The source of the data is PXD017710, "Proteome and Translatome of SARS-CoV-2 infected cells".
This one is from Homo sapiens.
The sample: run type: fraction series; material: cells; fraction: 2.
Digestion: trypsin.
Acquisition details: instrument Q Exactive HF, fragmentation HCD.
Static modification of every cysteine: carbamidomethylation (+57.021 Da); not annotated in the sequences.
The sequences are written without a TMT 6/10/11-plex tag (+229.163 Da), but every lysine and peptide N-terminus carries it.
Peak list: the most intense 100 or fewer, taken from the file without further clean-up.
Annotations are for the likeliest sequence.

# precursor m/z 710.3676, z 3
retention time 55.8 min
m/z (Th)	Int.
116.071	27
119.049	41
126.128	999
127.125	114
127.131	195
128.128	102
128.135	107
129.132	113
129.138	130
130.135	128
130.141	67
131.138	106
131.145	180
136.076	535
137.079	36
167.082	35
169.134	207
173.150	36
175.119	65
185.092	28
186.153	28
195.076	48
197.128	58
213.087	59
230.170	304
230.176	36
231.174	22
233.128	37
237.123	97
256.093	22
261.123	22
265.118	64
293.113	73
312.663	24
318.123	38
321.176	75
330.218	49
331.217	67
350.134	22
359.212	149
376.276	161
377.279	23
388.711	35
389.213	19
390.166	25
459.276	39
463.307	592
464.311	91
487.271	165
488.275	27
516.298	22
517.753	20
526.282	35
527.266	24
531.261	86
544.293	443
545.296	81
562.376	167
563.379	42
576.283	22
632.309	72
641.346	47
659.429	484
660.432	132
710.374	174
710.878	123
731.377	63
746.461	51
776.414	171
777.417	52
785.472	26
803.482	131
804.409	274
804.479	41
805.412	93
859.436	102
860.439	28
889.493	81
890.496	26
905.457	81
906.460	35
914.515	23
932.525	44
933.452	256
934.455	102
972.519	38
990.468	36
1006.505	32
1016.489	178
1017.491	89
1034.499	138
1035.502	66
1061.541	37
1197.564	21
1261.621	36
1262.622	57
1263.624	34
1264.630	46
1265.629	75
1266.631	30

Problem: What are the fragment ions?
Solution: 126.13 is reporter; 127.13 is reporter; 127.13 is reporter; 128.13 is reporter; 128.14 is reporter; 129.13 is reporter; 129.14 is reporter; 130.14 is reporter; 130.14 is reporter; 131.14 is reporter; 131.15 is reporter; 136.08 is imm. Y; 137.08 is imm. Y+i; 167.08 is internal SP-H2O; 169.13 is internal PV-CO; 185.09 is internal SP; 197.13 is internal PV; 230.17 is intact tag; 231.17 is intact tag+i; 233.13 is internal PY-CO; 237.12 is internal TY-CO; 261.12 is internal PY; 265.12 is internal TY; 293.11 is internal YE; 330.22 is y4²⁺; 331.22 is a1; 350.13 is internal YEG; 359.21 is b1; 376.28 is y1; 377.28 is y1+i; 390.17 is internal PYE; 459.28 is a2; 463.31 is y2; 464.31 is y2+i; 487.27 is b2; 488.28 is b2+i; 516.30 is a3; 526.28 is b3-H2O; 527.27 is b3-NH3; 544.29 is b3; 545.30 is b3+i; 562.38 is y3; 563.38 is y3+i; 641.35 is b4; 659.43 is y4; 660.43 is y4+i; 746.46 is y5; 776.41 is a5; 777.42 is a5+i; 785.47 is y6-H2O; 803.48 is y6; 804.41 is b5; 804.48 is y6+i; 805.41 is b5+i; 905.46 is a6; 906.46 is a6+i; 914.52 is y7-H2O; 932.53 is y7; 933.45 is b6; 934.46 is b6+i; 1006.51 is a7; 1016.49 is b7-H2O; 1017.49 is b7-H2O+i; 1034.50 is b7; 1035.50 is b7+i; 1197.56 is b8

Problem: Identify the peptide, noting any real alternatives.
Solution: {"EQGPYETYEGSPVSK": "confident, 99%"}

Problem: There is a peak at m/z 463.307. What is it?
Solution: m/z 463.307 is identified as y2, representing the last 2 residues (SK), charge 1+.

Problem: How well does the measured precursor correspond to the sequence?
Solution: Theoretical m/z = 710.3649, thus error = +3.7 ppm.